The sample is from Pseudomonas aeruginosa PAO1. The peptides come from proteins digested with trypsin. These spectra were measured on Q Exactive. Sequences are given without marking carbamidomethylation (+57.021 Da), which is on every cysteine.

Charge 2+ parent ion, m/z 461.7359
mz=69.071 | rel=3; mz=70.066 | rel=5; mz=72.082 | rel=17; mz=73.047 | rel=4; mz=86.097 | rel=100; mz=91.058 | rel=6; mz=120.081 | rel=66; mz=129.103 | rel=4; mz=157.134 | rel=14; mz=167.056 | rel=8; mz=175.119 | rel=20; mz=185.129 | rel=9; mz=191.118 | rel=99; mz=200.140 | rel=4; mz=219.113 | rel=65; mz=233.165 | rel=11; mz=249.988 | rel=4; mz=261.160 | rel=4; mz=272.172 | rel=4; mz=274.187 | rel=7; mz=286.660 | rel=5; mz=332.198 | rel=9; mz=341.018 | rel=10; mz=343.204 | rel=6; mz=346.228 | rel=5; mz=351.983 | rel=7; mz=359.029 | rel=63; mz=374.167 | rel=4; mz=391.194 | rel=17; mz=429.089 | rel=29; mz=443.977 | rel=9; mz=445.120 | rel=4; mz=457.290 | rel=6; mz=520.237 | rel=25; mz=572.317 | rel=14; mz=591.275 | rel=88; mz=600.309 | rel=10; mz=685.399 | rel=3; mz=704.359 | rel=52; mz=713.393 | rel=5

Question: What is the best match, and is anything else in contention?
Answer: AFIAESER, secure

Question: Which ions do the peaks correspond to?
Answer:
- 175.119: y1
- 391.194: y3
- 520.237: y4
- 591.275: y5
- 704.359: y6
- 219.113: b2
- 332.198: b3
- 374.167: y3-NH3
- 191.118: a2
- 157.134: int IA-CO
- 185.129: int IA
- 233.165: int FI-CO
- 261.160: int FI
- 86.097: Imm-L/I
- 120.081: Imm-F

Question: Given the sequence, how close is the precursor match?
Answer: Calculation gives m/z 461.7351, hence an error of +1.8 ppm.